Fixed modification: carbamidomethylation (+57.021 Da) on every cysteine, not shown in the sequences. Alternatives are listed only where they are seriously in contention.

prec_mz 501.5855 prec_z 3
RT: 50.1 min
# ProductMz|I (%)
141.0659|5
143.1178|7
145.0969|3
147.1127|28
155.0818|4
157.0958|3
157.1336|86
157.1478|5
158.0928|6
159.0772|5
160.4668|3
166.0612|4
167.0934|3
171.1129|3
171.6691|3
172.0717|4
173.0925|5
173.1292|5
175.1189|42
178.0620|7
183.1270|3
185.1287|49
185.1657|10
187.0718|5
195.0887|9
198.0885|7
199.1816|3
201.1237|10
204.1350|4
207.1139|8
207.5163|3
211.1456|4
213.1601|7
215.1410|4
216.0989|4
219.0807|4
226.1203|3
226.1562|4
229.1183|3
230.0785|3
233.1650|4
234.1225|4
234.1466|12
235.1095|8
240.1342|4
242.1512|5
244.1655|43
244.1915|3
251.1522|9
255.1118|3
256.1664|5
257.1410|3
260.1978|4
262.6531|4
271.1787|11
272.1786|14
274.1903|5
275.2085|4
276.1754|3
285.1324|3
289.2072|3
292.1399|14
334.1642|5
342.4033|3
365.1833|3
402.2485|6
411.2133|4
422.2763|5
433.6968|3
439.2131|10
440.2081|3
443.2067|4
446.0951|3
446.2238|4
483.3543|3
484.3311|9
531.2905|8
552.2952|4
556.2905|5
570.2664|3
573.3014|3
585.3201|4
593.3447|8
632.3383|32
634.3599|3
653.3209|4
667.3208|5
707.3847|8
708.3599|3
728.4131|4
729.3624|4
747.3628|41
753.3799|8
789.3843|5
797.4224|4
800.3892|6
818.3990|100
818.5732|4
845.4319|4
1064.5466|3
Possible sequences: {"PGHFLDENGNFKK": "90%"}
PTMs: none | Calculated mass: 1501.7314 Da | Precursor error: +2.2 ppm | Bonds covered: 10 of 12 | Termini: one end was not made by the enzyme | Order not fixed by the main ion series: P1-G2, G9-N10
Explained peaks: 147.1127 is y_1+ | 155.0818 is b_2+ | 275.2085 is y_2+ | 292.1399 is b_3+ | 334.1642 is b_6++ | 411.2133 is a_4+ | 422.2763 is y_3+ | 439.2131 is b_4+ | 552.2952 is b_5+ | 593.3447 is y_5+ | 667.3208 is b_6+ | 707.3847 is y_6+ | 1064.5466 is y_9+

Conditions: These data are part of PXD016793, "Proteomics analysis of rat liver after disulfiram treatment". The biological material was derived from Rattus norvegicus. The sample: strain: Sprague-Dawley; material: liver; treatment: none (standard diet alone); dose: 0 mg/kg body weight; medium: standard diet; time: 12 weeks. The protein sample was treated with trypsin for digestion. Instrument: Q Exactive (fragmentation by HCD).